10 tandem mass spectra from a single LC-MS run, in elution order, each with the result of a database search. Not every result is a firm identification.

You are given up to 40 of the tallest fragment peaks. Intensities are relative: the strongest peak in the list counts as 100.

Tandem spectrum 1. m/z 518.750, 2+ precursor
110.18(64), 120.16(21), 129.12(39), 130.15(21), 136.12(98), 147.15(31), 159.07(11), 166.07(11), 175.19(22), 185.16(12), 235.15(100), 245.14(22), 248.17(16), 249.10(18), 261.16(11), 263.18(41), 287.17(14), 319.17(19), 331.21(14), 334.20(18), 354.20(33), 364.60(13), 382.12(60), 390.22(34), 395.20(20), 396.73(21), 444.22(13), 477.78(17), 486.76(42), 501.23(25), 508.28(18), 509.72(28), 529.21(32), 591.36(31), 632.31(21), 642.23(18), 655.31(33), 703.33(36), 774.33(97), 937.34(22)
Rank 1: FN(-17.03)HFIM(+15.99)TK 0.65
Precursor neutral mass: 1035.485 Da
Explained peaks: 110.18 imm(H), 129.12 y1-H2O, 147.15 y1, 245.14 b2, 248.17 y2, 319.17 y5-H2O²⁺, 354.20 a3, 382.12 b3, 395.20 y3, 396.73 y6²⁺, 501.23 a4, 508.28 y4, 509.72 precursor-H2O²⁺, 529.21 b4, 642.23 b5, 655.31 y5

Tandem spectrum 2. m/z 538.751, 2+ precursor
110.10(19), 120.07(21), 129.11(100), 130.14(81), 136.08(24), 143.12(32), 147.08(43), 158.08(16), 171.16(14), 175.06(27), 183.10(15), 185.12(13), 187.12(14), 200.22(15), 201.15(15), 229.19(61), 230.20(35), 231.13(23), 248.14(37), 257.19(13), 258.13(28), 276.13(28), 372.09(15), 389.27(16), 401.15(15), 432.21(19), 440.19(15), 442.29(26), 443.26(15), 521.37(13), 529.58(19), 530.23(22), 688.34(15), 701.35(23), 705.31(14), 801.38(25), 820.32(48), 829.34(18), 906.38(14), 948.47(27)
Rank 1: (+26.02)-VMDSNDLEK 0.85
Matched intensity: 41%
Precursor neutral mass: 1075.487 Da
Explained peaks: 129.11 y1-H2O, 147.08 y1, 229.19 a2, 257.19 b2, 258.13 y2-H2O, 276.13 y2, 372.09 b3, 389.27 y3, 529.58 precursor-H2O²⁺, 688.34 b6 or y6-NH3, 705.31 y6, 801.38 b7, 820.32 y7

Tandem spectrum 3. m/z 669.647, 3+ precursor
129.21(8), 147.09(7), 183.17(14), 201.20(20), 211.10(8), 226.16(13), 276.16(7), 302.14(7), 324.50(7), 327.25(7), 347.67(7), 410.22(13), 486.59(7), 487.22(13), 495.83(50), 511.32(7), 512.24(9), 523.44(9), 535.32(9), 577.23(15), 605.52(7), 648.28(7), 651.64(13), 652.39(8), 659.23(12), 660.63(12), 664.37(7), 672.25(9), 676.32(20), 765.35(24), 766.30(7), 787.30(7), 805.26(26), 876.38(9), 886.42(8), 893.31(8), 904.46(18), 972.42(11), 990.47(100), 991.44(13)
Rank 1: EVN(+0.98)GEM(+15.99)QVIPQTETDTAK 0.85 or EVNGEM(+15.99)Q(+0.98)VIPQTETDTAK 0.05
Matched intensity: 63%
Precursor neutral mass: 2005.919 Da
Explained peaks (best match): 147.09 y1, 211.10 b2-H2O, 302.14 y3-NH3, 327.25 b3-NH3, 487.22 y9-NH3²⁺ or y9-H2O²⁺, 495.83 y9²⁺, 512.24 b5-H2O, 535.32 y5, 659.23 b6-H2O, 664.37 y6, 672.25 b12²⁺, 765.35 y7, 766.30 y7 13C, 805.26 b7, 876.38 y8-NH3 or a8, 893.31 y8, 904.46 b8, 972.42 y9-H2O, 990.47 y9, 991.44 y9 13C

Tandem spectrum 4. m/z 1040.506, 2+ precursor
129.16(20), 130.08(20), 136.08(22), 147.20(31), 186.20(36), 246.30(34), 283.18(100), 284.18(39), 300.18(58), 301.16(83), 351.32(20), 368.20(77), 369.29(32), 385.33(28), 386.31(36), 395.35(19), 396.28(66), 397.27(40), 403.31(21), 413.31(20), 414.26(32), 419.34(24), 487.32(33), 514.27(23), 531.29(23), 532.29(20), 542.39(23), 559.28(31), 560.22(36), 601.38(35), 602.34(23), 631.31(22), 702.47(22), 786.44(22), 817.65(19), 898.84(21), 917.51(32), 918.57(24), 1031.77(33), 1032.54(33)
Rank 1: QGN(+0.98)LYAGDTQNTNTNQLVK 0.55 or Q(+0.98)GNLYAGDTQNTNTNQLVK 0.30
The site of the modification is ambiguous.
Precursor neutral mass: 2078.997 Da
Explained peaks (best match): 129.16 y1-H2O, 136.08 imm(Y), 147.20 y1, 186.20 b2, 246.30 y2, 283.18 b3-H2O, 301.16 b3, 386.31 a4, 396.28 b4-H2O, 414.26 b4, 487.32 y4, 559.28 b5-H2O, 560.22 b5-NH3, 601.38 y5, 631.31 b6-NH3, 702.47 y6, 917.51 y8, 918.57 y8 13C

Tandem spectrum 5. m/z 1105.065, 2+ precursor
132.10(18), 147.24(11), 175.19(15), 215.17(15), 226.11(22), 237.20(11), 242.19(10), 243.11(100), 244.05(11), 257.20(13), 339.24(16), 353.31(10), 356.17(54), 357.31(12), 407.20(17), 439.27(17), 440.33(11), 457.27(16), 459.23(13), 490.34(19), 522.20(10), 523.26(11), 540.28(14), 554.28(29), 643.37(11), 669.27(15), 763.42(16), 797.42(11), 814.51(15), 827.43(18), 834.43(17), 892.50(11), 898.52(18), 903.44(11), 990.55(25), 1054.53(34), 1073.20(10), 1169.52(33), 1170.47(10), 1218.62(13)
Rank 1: NQLTTQQLIN(+0.98)GVAGTDFM(+15.99)LK 0.99
Matched intensity: 66%
Precursor neutral mass: 2208.115 Da
Explained peaks: 147.24 y1, 215.17 a2, 226.11 b2-NH3, 242.19 y2-H2O, 243.11 b2, 339.24 b3-NH3, 356.17 b3, 357.31 b3 13C, 407.20 y3, 439.27 b4-H2O, 457.27 b4, 540.28 b5-H2O, 554.28 y4, 669.27 b6-NH3 or y5, 797.42 b7-NH3, 814.51 b7, 827.43 y7, 898.52 y8, 1054.53 y10, 1169.52 y11, 1170.47 y11 13C

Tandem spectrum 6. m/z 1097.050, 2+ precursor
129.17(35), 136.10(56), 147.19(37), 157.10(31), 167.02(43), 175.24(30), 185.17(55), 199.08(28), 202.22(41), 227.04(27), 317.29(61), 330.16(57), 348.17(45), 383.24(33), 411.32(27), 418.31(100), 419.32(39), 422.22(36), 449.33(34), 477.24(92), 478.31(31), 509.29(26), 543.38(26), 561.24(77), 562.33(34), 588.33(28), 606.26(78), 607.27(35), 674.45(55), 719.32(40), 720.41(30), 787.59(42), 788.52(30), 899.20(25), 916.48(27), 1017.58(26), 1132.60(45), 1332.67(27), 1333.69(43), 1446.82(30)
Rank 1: AAPSYEELSNSQELLE(+14.02)TGIK 0.40
Precursor neutral mass: 2192.085 Da
Explained peaks: 129.17 y1-H2O, 136.10 imm(Y), 147.19 y1, 317.29 y3, 418.31 y4, 419.32 y4 13C, 543.38 y5-H2O, 561.24 y5, 562.33 y5 13C, 674.45 y6, 787.59 y7, 916.48 y8, 1332.67 y12

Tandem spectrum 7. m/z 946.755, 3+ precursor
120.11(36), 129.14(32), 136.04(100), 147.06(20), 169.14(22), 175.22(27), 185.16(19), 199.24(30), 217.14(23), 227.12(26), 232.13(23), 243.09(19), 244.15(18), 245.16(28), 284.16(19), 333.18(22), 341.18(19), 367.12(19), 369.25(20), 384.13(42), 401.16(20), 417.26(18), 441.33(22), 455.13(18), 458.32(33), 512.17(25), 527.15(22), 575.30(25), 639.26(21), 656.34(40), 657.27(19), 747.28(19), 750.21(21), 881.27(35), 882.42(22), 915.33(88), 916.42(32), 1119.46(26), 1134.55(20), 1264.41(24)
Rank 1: FPAFTGEMPNGDQYYGFPAENDELK at M+1 0.90
Matched intensity: 59%
Precursor neutral mass: 2837.243 Da (M+1 peak)
Explained peaks: 120.11 imm(F), 129.14 y1-H2O, 136.04 imm(Y), 147.06 y1, 217.14 a2, 227.12 b2-H2O, 232.13 b4²⁺, 243.09 y2-NH3, 245.16 b2, 441.33 b8²⁺, 458.32 y8²⁺, 575.30 b11²⁺, 747.28 y6, 750.21 b7, 881.27 b8, 882.42 b8 13C, 915.33 y8, 916.42 y8 13C, 1119.46 y10, 1264.41 b12

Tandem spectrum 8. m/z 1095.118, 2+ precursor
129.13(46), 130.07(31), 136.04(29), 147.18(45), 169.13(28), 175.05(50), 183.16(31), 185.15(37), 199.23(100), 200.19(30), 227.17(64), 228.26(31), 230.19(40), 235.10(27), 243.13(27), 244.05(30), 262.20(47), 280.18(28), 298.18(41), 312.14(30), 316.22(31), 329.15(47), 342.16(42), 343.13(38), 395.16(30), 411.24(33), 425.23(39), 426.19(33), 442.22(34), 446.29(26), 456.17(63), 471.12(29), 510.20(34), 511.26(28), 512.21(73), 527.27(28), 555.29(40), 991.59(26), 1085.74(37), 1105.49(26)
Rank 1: LIDNVSDTLILRPLISYDK at M+1 0.99
Matched intensity: 46%
Precursor neutral mass: 2188.221 Da (M+1 peak)
Explained peaks: 129.13 y1-H2O, 136.04 imm(Y), 147.18 y1, 199.23 a2, 227.17 b2, 244.05 y2-H2O, 262.20 y2, 342.16 b3, 425.23 y3, 456.17 b4, 512.21 y4, 527.27 a5, 555.29 b5, 991.59 y8, 1085.74 precursor-H2O²⁺

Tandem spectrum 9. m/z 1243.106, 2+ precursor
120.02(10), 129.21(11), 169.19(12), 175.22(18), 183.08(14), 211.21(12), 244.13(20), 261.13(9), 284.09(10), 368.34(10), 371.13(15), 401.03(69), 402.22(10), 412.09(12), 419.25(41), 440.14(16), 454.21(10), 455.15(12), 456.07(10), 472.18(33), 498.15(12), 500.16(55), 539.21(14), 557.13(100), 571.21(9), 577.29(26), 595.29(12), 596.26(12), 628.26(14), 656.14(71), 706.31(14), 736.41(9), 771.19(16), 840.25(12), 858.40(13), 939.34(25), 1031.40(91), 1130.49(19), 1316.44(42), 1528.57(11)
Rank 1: C(+57.02)EQ(-17.03)VGVDSVLVADVPVEESAPFR 0.75
Precursor neutral mass: 2484.197 Da
Explained peaks: 120.02 imm(F), 175.22 y1, 401.03 b3, 402.22 b3 13C, 419.25 y3, 472.18 y4-H2O, 500.16 b4, 539.21 b5-H2O, 557.13 b5, 577.29 y5, 628.26 a6, 656.14 b6, 706.31 y6, 771.19 b7, 840.25 b8-H2O, 858.40 b8 or y16²⁺, 939.34 b9-H2O, 1031.40 y9, 1130.49 y10, 1316.44 y12

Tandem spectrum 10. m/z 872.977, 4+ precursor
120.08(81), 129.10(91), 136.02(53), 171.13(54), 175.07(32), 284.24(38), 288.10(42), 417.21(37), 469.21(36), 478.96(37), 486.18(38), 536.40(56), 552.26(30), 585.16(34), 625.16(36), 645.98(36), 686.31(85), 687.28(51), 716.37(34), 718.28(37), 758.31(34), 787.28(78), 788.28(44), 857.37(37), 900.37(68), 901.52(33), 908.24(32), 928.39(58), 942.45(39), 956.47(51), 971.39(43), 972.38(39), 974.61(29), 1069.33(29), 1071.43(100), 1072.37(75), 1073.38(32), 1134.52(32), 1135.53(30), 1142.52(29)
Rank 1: VAIANVLKEEGFIEDFKVEGDTKPE(+14.02)LELTLK 0.10 or VAIANVLKEEGFIEDFKVE(+14.02)GDTKPELELTLK 0.10 or VAIANVLKEE(+14.02)GFIEDFKVEGDTKPELELTLK 0.05 or VAIANVLKEEGFIE(+14.02)DFKVEGDTKPELELTLK 0.05
The site of the modification is ambiguous.
Precursor neutral mass: 3487.879 Da
Explained peaks (best match): 120.08 imm(F), 129.10 y1-H2O, 171.13 b2, 284.24 b3, 469.21 b5, 478.96 y8²⁺, 716.37 y6, 857.37 y15²⁺, 956.47 y8, 974.61 y25³⁺, 1069.33 y28³⁺

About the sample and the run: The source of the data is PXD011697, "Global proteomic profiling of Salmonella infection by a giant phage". The sample was prepared from Salmonella phage SPN3US. Conditions of this sample: material: cells; medium: M9CA medium with glucose. The peptides come from proteins digested with trypsin. What were the spectra measured on? Orbitrap Fusion Lumos. Fragments were measured at unit resolution, so match them within 0.5 m/z.